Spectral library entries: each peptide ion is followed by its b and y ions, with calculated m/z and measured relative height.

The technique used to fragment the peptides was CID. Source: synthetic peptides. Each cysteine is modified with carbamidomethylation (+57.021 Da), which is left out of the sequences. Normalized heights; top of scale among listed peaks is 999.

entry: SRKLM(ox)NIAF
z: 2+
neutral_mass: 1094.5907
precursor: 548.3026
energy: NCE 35
mz: [166.086, 237.123, 243.163, 244.140, 316.681, 350.207, 372.235, 373.703, 426.736, 430.245, 464.250, 465.763, 485.319, 504.787, 611.286, 632.355, 724.370, 746.398, 852.465, 859.482, 930.519, 1008.566]
int: [22, 42, 1, 64, 5, 6, 27, 23, 2, 433, 10, 999, 46, 4, 8, 82, 2, 41, 28, 82, 22, 1]
ion: ["y1", "y2", "b4^2", "b2", "b5^2", "y3", "b3", "b6^2", "y7^2", "b7^2", "y4", "b8^2", "b4", "y8^2", "y5", "b5", "y6", "b6", "y7", "b7", "b8", "y8"]

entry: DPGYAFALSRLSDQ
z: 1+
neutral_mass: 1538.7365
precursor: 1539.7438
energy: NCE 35
mz: [462.219, 504.209, 618.321, 651.277, 705.353, 722.314, 818.437, 835.398, 889.474, 922.430, 1036.542, 1078.532, 1107.579, 1191.616, 1270.643, 1278.648, 1327.664, 1393.675, 1424.717]
int: [1, 1, 1, 1, 1, 2, 1, 3, 2, 1, 2, 3, 3, 1, 5, 382, 135, 232, 999]
ion: ["y4", "b5", "y5", "b6", "y6", "b7", "y7", "b8", "y8", "b9", "y9", "b10", "y10", "b11", "y11", "b12", "y12", "b13", "y13"]

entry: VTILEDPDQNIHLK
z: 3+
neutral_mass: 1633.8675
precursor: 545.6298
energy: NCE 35
mz: [199.132, 201.123, 260.197, 312.695, 314.207, 376.724, 397.256, 427.292, 434.238, 482.764, 510.340, 540.278, 556.334, 604.799, 624.383, 661.341, 671.361, 717.883, 744.888, 752.441, 768.414, 867.468, 883.441, 964.521, 1011.499, 1079.548, 1125.542, 1208.591, 1375.685]
int: [5, 46, 7, 2, 15, 9, 9, 22, 3, 173, 9, 5, 5, 183, 8, 372, 25, 999, 7, 11, 152, 2, 3, 15, 1, 5, 1, 2, 1]
ion: ["y3^2", "b2", "y2", "y5^2", "b3", "y6^2", "y3", "b4", "y7^2", "y8^2", "y4", "y9^2", "b5", "y10^2", "y5", "y11^2", "b6", "y12^2", "b13^2", "y6", "b7", "y7", "b8", "y8", "b9", "y9", "b10", "y10", "b12"]

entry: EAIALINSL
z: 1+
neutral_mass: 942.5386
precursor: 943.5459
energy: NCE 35
mz: [314.171, 333.177, 385.208, 446.261, 498.292, 559.345, 611.376, 630.382, 725.419, 743.466, 812.451, 814.503]
int: [75, 26, 234, 68, 832, 155, 999, 185, 340, 135, 794, 6]
ion: ["b3", "y3", "b4", "y4", "b5", "y5", "b6", "y6", "b7", "y7", "b8", "y8"]

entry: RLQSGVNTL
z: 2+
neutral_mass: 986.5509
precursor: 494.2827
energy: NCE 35
mz: [233.150, 243.145, 270.192, 321.190, 347.193, 378.212, 398.251, 428.735, 446.261, 485.283, 503.282, 542.305, 590.314, 641.373, 718.373, 755.416, 831.457, 856.464]
int: [50, 26, 11, 1, 88, 11, 55, 622, 5, 999, 4, 10, 45, 184, 12, 89, 1, 78]
ion: ["y2", "b4^2", "b2", "b6^2", "y3", "b7^2", "b3", "b8^2", "y4", "b4", "y5", "b5", "y6", "b6", "y7", "b7", "y8", "b8"]

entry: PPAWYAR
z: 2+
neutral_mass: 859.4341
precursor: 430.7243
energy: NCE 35
mz: [175.119, 195.113, 246.156, 266.150, 298.153, 333.672, 382.198, 409.219, 452.229, 595.299, 615.293, 666.336, 686.330, 763.389]
int: [23, 28, 13, 19, 2, 5, 999, 83, 20, 172, 15, 211, 36, 448]
ion: ["y1", "b2", "y2", "b3", "y4^2", "y5^2", "y6^2", "y3", "b4", "y4", "b5", "y5", "b6", "y6"]

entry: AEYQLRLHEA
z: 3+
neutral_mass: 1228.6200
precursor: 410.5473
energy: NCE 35
mz: [201.087, 219.098, 235.124, 313.174, 356.156, 364.150, 369.716, 381.201, 433.746, 437.743, 469.241, 492.209, 506.272, 515.277, 570.793, 579.799, 605.293, 625.342, 738.426, 761.394, 866.484, 874.478]
int: [90, 3, 1, 3, 2, 3, 9, 17, 23, 1, 2, 7, 23, 999, 28, 104, 1, 1, 4, 1, 1, 1]
ion: ["b2", "y2", "y4^2", "y5^2", "y3", "b3", "y6^2", "b6^2", "y7^2", "b7^2", "y4", "b4", "b8^2", "y8^2", "b9^2", "y9^2", "b5", "y5", "y6", "b6", "y7", "b7"]

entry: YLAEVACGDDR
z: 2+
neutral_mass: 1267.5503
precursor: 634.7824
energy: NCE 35
mz: [277.155, 290.146, 347.135, 348.192, 396.669, 405.173, 461.190, 462.194, 477.234, 496.709, 553.251, 576.303, 622.225, 647.340, 693.262, 792.331, 807.371, 864.392, 921.373, 979.419, 992.410, 1094.446, 1105.494]
int: [221, 89, 6, 107, 14, 34, 6, 242, 181, 80, 19, 323, 444, 114, 999, 426, 120, 24, 264, 81, 659, 32, 12]
ion: ["b2", "y2", "y6^2", "b3", "y7^2", "y3", "y8^2", "y4", "b4", "y9^2", "y10^2", "b5", "y5", "b6", "y6", "y7", "b7", "b8", "y8", "b9", "y9", "b10", "y10"]

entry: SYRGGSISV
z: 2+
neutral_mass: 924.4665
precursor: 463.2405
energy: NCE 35
mz: [205.118, 251.103, 261.127, 304.643, 318.202, 338.193, 361.185, 404.701, 405.234, 407.204, 419.725, 464.225, 519.277, 521.247, 608.279, 675.378, 721.363, 808.395, 838.442]
int: [506, 18, 2, 1, 25, 18, 36, 438, 109, 70, 6, 1, 34, 31, 61, 68, 999, 318, 2]
ion: ["y2", "b2", "b5^2", "b6^2", "y3", "y7^2", "b7^2", "b8^2", "y4", "b3", "y8^2", "b4", "y6", "b5", "b6", "y7", "b7", "b8", "y8"]

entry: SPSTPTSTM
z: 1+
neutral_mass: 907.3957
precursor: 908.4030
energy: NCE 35
mz: [272.124, 338.138, 373.172, 439.186, 470.225, 536.238, 571.272, 637.286, 658.304, 724.318, 759.352, 821.371]
int: [2, 16, 30, 8, 15, 999, 76, 146, 59, 59, 124, 33]
ion: ["b3", "y3", "b4", "y4", "b5", "y5", "b6", "y6", "b7", "y7", "b8", "y8"]

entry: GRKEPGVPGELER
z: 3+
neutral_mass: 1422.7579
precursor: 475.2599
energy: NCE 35
mz: [175.119, 209.126, 214.130, 236.137, 273.648, 284.664, 302.158, 304.162, 313.174, 342.225, 350.685, 362.709, 400.219, 411.235, 417.246, 428.730, 439.746, 471.267, 504.267, 546.288, 560.809, 568.320, 603.310, 625.330, 625.342, 700.362, 724.410, 799.431, 821.463, 856.452, 878.484, 953.505, 1120.611]
int: [36, 2, 5, 2, 1, 21, 1, 8, 12, 38, 999, 426, 19, 42, 30, 11, 20, 1, 17, 36, 7, 17, 109, 108, 108, 390, 394, 2, 2, 2, 1, 1, 1]
ion: ["y1", "y3^2", "b2", "b4^2", "y4^2", "b5^2", "y5^2", "y2", "b6^2", "b3", "y6^2", "b7^2", "y7^2", "b8^2", "y3", "y8^2", "b9^2", "b4", "b10^2", "y4", "b11^2", "b5", "y5", "b12^2", "b6", "y6", "b7", "y7", "b8", "y8", "b9", "y9", "b11"]

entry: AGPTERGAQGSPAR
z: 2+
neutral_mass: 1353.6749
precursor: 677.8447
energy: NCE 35
mz: [226.119, 246.156, 327.166, 343.209, 370.688, 372.193, 430.241, 434.717, 450.244, 456.209, 487.262, 506.744, 514.765, 555.270, 565.289, 590.789, 612.310, 613.815, 615.321, 642.326, 669.331, 686.358, 740.369, 743.379, 868.427, 899.481, 925.449, 1012.481, 1028.523, 1109.533, 1129.571, 1180.571]
int: [5, 6, 39, 157, 7, 2, 64, 3, 407, 27, 212, 20, 30, 2, 10, 30, 175, 118, 118, 62, 999, 64, 79, 517, 136, 2, 92, 356, 7, 16, 2, 250]
ion: ["b3", "y2", "b4", "y3", "b8^2", "y8^2", "y4", "b9^2", "y9^2", "b5", "y5", "b11^2", "y10^2", "b12^2", "y11^2", "b13^2", "b6", "y12^2", "y6", "y13^2", "b7", "y7", "b8", "y8", "b9", "y9", "b10", "b11", "y10", "b12", "y11", "b13"]